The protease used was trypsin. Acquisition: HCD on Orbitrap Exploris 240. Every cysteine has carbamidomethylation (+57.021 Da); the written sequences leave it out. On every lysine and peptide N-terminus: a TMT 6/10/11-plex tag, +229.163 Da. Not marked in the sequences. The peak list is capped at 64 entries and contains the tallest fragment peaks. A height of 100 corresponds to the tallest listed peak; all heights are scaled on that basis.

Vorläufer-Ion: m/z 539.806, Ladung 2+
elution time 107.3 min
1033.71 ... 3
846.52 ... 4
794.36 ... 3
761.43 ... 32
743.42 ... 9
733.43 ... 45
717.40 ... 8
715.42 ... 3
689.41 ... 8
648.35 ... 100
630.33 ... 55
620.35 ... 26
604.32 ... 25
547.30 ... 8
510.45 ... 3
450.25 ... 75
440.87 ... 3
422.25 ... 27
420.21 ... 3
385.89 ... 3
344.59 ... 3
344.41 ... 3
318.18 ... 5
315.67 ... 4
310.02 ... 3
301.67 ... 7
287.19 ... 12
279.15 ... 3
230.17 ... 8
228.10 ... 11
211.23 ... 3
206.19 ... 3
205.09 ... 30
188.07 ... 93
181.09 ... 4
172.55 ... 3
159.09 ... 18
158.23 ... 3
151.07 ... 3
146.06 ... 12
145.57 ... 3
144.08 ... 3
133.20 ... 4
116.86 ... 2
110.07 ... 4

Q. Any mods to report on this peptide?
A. No, none to report.

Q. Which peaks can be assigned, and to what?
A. 159.09: Imm-W, 205.09: y1, 230.17: intact tag, 287.19: b1, 318.18: y2, 422.25: a2, 450.25: b2, 547.30: b3, 620.35: a4, 630.33: b4-H2O, 648.35: b4, 733.43: a5, 743.42: b5-H2O, 761.43: b5

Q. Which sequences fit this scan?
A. GYPTLLW (confidence 99%)

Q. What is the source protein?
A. Thioredoxin domain-containing protein 5 (Txndc5, Q91W90), residues 247 to 253.